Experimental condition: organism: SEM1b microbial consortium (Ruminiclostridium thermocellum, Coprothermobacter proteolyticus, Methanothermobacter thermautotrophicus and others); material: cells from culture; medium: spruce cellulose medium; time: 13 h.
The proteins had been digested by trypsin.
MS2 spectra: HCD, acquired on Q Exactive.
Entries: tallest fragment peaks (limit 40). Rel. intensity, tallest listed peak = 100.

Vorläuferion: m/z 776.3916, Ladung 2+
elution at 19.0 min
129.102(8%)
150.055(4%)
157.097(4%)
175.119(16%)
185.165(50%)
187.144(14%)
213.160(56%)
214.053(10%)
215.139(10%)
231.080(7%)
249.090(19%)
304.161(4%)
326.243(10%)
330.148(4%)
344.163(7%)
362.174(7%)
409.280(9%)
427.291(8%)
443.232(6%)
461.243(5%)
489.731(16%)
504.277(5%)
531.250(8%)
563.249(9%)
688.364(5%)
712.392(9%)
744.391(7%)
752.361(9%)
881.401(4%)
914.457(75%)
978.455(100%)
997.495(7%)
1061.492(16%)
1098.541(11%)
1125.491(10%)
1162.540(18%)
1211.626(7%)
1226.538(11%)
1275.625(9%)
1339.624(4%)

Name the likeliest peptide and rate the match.
VILTM(ox)PETM(ox)SIER
Assignment confidence: 99%

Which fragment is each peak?
y1+: 175.12
y2+: 304.16
y4+: 504.28
y6+: 752.36
y7+: 881.40
y8+: 978.46
y8++: 489.73
y9+: 1125.49
y9++: 563.25
y10+: 1226.54
y11+: 1339.62
b2+: 213.16
b3+: 326.24
b4+: 427.29
y6-CH4SO+: 688.36
y8-CH4SO+: 914.46
y9-CH4SO+: 1061.49
y9-CH4SO++: 531.25
y10-CH4SO+: 1162.54
y11-CH4SO+: 1275.63
b4-H2O+: 409.28
a2+: 185.17
prec-CH4SO++: 744.39
int LT-CO: 187.14
int LT: 215.14
int TM(ox)-H2O: 231.08
int TM(ox): 249.09
int LTM(ox)-H2O: 344.16
int LTM(ox): 362.17